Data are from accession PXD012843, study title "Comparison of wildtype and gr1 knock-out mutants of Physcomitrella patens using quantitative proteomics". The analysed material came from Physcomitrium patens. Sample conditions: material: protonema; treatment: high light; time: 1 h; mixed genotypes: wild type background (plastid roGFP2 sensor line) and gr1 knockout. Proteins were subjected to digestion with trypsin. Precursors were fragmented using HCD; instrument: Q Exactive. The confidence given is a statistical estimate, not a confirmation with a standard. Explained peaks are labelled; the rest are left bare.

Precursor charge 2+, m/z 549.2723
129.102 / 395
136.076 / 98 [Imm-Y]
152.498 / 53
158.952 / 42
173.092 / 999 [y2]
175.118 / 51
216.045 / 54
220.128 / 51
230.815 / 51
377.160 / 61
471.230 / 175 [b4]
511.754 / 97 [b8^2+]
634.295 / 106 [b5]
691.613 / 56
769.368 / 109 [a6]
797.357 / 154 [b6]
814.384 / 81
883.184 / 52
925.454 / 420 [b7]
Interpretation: RAQDYYKPG
Estimated probability: 99%
Modified residues: none
Molecular formula: C49H72N14O15
Calculated mass: 1096.5302 Da
Intensity explained: 70%
Cleavages seen: 5 of 8
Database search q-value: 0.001
Precursor neutral mass: 1096.530 Da
Specificity: one end was not made by the enzyme
Order not shown by the fragments: R1-D4